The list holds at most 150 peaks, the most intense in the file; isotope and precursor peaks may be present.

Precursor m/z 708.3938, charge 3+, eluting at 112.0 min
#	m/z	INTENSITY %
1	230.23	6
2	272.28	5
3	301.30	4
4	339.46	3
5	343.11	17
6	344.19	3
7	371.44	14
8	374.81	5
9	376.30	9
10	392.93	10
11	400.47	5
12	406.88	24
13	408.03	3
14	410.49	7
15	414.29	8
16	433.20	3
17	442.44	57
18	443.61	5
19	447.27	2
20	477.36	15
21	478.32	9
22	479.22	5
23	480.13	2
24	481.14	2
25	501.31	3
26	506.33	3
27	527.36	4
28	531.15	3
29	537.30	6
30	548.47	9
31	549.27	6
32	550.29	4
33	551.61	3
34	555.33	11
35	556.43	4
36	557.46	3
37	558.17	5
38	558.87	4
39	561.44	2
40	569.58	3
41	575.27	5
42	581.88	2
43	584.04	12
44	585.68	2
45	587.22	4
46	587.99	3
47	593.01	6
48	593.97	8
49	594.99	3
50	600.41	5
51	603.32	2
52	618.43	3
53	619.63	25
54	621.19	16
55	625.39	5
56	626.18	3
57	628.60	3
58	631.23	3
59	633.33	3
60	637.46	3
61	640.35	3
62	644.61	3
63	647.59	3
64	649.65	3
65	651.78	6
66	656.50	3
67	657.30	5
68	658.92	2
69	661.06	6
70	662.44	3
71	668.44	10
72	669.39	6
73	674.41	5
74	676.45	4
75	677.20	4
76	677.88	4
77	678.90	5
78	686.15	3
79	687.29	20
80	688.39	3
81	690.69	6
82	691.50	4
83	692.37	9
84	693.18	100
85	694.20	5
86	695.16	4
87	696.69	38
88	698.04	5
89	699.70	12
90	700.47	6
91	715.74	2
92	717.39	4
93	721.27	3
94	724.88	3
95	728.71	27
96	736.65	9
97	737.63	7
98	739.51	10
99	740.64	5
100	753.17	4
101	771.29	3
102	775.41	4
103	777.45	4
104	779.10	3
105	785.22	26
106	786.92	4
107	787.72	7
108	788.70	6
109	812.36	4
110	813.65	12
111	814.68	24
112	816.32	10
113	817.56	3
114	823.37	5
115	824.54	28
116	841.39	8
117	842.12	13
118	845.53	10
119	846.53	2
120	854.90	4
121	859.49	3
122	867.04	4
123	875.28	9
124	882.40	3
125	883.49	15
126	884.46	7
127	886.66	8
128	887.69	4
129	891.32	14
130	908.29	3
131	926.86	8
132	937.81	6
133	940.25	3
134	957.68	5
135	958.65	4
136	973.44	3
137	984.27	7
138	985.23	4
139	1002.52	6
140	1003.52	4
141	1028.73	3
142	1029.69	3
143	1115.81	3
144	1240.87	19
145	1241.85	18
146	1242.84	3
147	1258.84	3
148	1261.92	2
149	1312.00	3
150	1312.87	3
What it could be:
- [TMT6plex]-VAHM[Oxidation]GAAPDAAFALLVAPR	very strong, 99%
Molecular formula: C93[13C]4H156N25[15N]O25S; Precursor error: +1.7 ppm; Explained intensity: 44%; Backbone bonds with an ion: 12 of 18; Protein: Aminoacyl-histidine dipeptidase (PAPYR_5756, A0ABQ8UM35); Protein's organism: Paratrimastix pyriformis
Interpreted peaks: 272.28: y2, 343.11: y3, 371.44: b5 2+, 406.88: b6 2+, 442.44: y4, 443.61: y4 isotope, 548.47: b9 2+, 555.33: y5, 556.43: y5 isotope, 584.04: b10 2+, 619.63: b11 2+, 621.19: y12 2+, 668.44: y6, 692.37: y14 2+, 693.18: b12 2+, 728.71: b13 2+, 739.51: y7, 740.64: y7 isotope, 785.22: b14 2+ or y16-H2O 2+, 812.36: b6, 841.39: b15 2+, 883.49: b7, 884.46: b7 isotope, 886.66: y8, 887.69: y8 isotope, 891.32: b16 2+, 926.86: b17 2+, 957.68: y9, 958.65: y9 isotope, 1028.73: y10, 1029.69: y10 isotope, 1240.87: y12, 1241.85: y12 isotope

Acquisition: Sample species: Paratrimastix pyriformis. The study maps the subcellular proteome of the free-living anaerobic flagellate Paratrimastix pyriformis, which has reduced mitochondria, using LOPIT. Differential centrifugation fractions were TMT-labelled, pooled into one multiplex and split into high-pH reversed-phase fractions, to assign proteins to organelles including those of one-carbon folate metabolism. The sample: material: cells; tmt channels: differential centrifugation subcellular fractions (LOPIT). Enzyme used for proteolysis: trypsin. Recorded with CID fragmentation (instrument: Orbitrap Fusion). MS2 resolution: low (0.5 m/z tolerance).